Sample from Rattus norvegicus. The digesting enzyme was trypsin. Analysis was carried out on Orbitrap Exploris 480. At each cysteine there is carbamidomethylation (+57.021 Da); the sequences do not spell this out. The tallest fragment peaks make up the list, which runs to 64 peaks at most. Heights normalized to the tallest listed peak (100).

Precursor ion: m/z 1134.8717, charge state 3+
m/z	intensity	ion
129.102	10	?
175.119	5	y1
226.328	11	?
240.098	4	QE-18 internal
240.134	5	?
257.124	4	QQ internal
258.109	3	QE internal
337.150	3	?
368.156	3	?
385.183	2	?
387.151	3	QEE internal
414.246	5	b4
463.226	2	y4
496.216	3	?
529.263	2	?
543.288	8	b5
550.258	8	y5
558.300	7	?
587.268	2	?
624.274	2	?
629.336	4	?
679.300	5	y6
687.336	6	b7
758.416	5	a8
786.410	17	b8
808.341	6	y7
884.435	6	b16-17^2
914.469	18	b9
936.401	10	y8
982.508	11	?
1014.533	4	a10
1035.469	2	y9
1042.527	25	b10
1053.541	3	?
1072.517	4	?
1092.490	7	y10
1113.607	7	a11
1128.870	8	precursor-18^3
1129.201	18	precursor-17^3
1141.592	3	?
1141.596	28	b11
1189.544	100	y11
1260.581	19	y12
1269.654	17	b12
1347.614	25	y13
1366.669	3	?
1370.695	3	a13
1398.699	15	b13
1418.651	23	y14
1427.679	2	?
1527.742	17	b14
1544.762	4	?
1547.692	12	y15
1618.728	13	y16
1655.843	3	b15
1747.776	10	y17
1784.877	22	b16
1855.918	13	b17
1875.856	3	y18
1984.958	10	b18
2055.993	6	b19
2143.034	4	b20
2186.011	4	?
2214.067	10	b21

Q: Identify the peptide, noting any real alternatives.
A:
1) RGTVEGSVQQVQEEKEAEASAPGVQEESSSNR (confidence 0.99)

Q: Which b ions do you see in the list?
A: b4, b5, b7, b8, b9, b10, b11, b12, b13, b14, b15, b16, b17, b18, b19, b20 and b21.

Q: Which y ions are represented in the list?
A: y1, y4, y5, y6, y7, y8, y9, y10, y11, y12, y13, y14, y15, y16, y17 and y18.

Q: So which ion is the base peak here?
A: For m/z 1189.544, the assignment is y11: the last 11 residues (PGVQEESSSNR), charge 1+.